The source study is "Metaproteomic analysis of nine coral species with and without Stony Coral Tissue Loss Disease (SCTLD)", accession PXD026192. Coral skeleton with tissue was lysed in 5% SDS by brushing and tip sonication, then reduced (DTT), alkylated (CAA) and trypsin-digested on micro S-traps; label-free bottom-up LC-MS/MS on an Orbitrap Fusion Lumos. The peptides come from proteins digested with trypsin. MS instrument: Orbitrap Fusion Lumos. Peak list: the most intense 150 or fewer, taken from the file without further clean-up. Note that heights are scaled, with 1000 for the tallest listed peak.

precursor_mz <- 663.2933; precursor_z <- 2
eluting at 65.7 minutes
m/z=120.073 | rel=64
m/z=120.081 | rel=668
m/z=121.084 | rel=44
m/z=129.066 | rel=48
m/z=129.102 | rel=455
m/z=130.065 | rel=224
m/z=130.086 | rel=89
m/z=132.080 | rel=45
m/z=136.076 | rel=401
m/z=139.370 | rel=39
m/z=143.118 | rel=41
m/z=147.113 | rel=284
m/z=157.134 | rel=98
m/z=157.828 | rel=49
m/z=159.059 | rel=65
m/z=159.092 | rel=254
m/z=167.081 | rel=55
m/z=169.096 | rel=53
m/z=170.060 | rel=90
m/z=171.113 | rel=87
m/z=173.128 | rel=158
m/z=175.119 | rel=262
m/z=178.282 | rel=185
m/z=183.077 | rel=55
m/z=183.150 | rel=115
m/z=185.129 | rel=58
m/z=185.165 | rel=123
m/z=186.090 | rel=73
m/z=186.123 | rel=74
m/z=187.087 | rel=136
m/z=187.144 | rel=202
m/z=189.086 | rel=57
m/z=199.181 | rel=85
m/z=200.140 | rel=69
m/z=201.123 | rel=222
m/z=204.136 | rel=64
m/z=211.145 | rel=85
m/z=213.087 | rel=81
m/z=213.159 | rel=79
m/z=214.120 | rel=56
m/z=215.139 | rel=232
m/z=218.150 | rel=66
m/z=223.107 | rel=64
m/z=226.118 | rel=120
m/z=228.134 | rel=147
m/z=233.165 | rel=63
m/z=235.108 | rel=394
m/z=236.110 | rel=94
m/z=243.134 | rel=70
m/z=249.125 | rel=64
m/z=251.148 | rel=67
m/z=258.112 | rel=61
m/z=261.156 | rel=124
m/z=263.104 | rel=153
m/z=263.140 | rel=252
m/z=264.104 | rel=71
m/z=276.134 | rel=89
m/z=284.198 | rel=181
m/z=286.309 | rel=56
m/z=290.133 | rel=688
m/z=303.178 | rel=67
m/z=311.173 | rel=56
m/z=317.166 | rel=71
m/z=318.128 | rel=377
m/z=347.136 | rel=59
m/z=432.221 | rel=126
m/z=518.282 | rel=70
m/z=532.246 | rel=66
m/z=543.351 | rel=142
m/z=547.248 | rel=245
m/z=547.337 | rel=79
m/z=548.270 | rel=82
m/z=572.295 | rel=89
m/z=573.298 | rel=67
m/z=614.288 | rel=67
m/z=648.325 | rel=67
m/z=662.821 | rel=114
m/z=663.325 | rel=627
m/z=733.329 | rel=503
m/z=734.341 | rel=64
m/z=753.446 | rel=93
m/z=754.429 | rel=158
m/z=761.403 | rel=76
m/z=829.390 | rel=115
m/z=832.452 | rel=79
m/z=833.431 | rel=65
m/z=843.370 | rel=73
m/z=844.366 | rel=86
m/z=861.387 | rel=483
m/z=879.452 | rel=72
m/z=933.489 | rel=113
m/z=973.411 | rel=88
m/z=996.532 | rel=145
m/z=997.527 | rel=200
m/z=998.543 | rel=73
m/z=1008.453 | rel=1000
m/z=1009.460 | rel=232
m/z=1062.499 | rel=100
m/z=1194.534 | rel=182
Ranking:
1. MWFQWDEQR (0.99)
Modified residues: none
Formula: C61H80N16O16S
Error: +4.6 ppm
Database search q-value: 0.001
Order not fixed by the main ion series: none
Assignments: 120.081 Imm-F | 121.084 Imm-F iso1 | 159.092 Imm-W | 175.119 y1 | 290.133 a2 | 303.178 y2 | 318.128 b2 | 432.221 y3 | 547.248 y4 | 733.329 y5 | 843.370 y6-H2O | 844.366 y6-NH3 | 861.387 y6 | 1008.453 y7 | 1009.460 y7 iso1 | 1194.534 y8